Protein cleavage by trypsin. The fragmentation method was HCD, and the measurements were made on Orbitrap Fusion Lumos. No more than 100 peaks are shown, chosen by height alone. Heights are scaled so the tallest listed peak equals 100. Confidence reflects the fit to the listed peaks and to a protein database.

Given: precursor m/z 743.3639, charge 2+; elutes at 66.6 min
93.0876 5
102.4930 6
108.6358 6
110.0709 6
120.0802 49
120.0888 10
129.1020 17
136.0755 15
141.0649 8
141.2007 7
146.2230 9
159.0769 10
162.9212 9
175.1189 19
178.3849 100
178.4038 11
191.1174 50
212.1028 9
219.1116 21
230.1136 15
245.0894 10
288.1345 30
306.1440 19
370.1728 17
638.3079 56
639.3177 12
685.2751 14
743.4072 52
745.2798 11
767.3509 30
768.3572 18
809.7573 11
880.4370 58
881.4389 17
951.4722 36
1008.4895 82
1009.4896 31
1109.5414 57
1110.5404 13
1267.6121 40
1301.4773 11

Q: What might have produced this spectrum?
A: AFSATGALEGQMFR
Certainty: very high

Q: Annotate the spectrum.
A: 120.0802 immonium F; 141.0649 internal SA-H2O; 159.0769 internal SA; 175.1189 y1; 191.1174 a2; 212.1028 internal ATG-H2O; 219.1116 b2; 230.1136 internal ATG; 288.1345 b3-H2O; 306.1440 b3; 638.3079 y5; 767.3509 y6; 768.3572 y6 M+1; 880.4370 y7; 881.4389 y7 M+1; 951.4722 y8; 1008.4895 y9; 1009.4896 y9 M+1; 1109.5414 y10; 1110.5404 y10 M+1; 1267.6121 y12

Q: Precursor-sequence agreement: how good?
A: Calc. m/z 743.3614, error +3.4 ppm.

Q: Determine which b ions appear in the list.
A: b2 and b3.

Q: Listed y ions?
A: y1, y5, y6, y7, y8, y9, y10 and y12.

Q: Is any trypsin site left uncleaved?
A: Missed sites: 0.